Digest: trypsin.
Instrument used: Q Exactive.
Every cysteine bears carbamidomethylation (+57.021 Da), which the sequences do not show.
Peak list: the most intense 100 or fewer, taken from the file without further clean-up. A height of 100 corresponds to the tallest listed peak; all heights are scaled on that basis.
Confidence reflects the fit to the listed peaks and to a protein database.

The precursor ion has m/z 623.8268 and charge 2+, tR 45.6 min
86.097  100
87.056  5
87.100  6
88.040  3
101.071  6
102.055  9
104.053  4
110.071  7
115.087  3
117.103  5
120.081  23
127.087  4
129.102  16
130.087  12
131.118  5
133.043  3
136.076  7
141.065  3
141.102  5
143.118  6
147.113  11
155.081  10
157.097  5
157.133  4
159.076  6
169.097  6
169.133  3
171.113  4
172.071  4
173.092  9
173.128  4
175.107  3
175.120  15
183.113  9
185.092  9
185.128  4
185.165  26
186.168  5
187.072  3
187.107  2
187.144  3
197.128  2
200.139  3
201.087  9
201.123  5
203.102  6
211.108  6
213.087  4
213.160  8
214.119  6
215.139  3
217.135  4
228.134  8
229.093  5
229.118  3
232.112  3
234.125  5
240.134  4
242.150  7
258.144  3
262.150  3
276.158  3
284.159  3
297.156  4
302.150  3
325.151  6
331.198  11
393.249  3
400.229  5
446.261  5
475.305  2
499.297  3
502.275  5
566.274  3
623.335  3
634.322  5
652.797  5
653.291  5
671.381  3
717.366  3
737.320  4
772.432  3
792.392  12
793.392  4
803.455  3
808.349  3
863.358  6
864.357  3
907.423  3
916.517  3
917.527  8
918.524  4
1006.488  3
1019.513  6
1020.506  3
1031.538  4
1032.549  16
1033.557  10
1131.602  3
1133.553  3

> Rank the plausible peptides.
LNGGLGTGMGLEK, probability 99%

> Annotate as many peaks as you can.
y1 = 147.113, y2 = 276.158, y4 = 446.261, y6 = 634.322, y8 = 792.392, y11 = 1019.513, y12 = 1133.553, b2 = 228.134, y1-H2O = 129.102, y1-NH3 = 130.087, y2-H2O = 258.144, y7-H2O = 717.366, b2-NH3 = 211.108, b4-NH3 = 325.151, a2 = 200.139, int NGG = 229.093, int MGL = 302.150, imm(L/I) = 86.097, imm(N) = 87.056, imm(E) = 102.055, imm(M) = 104.053, imm(L/I) isotope = 87.100, y8 isotope = 793.392

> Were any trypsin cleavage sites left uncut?
Zero missed sites.

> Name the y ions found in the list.
y1, y2, y4, y6, y8, y11 and y12.

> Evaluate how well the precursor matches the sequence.
m/z (calc) = 623.8266; error = +0.3 ppm.